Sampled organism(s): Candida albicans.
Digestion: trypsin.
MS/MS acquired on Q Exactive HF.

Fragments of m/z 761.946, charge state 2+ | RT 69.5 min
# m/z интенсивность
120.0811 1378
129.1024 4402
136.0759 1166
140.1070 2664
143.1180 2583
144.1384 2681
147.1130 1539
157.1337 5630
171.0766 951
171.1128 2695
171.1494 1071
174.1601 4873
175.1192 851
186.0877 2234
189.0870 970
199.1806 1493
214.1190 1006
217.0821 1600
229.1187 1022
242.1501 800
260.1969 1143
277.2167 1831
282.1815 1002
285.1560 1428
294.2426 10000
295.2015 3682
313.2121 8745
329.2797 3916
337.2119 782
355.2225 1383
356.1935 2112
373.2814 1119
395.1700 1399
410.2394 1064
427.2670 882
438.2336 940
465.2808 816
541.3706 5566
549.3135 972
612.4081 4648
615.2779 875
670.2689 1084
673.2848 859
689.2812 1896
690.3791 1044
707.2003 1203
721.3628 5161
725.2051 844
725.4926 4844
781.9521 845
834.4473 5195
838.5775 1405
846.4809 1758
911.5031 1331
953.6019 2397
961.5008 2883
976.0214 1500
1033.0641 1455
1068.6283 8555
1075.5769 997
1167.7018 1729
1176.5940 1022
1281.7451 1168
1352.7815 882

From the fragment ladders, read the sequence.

With a charge of 2+, the precursor at m/z 761.946 amounts to 1521.877 Da as a neutral molecule.

With water plus a proton (19.018) as the starting point, the y ladder from the C-terminus reads:
y1 147.1130: +128.0952 = K
y2 260.1969: +113.0839 = L/I
y3 373.2814: +113.0845 = L/I
y5 541.3706: +168.0892 = a mass that would fit A + P
y6 612.4081: +71.0375 = A
y7 725.4926: +113.0845 = L/I
y8 838.5775: +113.0849 = L/I
y9 953.6019: +115.0244 = D
y10 1068.6283: +115.0264 = maybe D
y11 1167.7018: +99.0735 = V
y12 1281.7451: +114.0433 = N
y13 1352.7815: +71.0364 = A
Step from the final y ion to the whole peptide (MH+): 170.10 = a mass that would fit A + V, or G + L/I

Here is the b series, read from the N-terminus and starting from a proton (1.007):
b2 171.1128: +170.1055 = a mass that would fit A + V, or G + L/I
b3 242.1501: +71.0373 = A
b4 356.1935: +114.0434 = N

So far the sequence reads {170.1055}ANV{115.0264}DLLA{168.0892}LLK, with masses in place of the unread parts. Any L could be I.

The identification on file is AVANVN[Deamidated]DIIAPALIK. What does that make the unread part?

- AV: calculated 170.106, observed 170.1055
- N[Deamidated]: calculated 115.027, observed 115.0264
- PA: calculated 168.090, observed 168.0892
Whole peptide: calculated 1521.877 Da, measured 1521.877.

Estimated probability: 99%
Fragment assignments: y1 at 147.1130, y2 at 260.1969, y3 at 373.2814, y5 at 541.3706, y6 at 612.4081, y7 at 725.4926, y8 at 838.5775, y9 at 953.6019, y10 at 1068.6283, y11 at 1167.7018, y12 at 1281.7451, y13 at 1352.7815, b2 at 171.1128, b3 at 242.1501, b4 at 356.1935, y1-H2O at 129.1024, b5-NH3 at 438.2336, a2 at 143.1180, int(IAP) at 282.1815, int(VAN) at 285.1560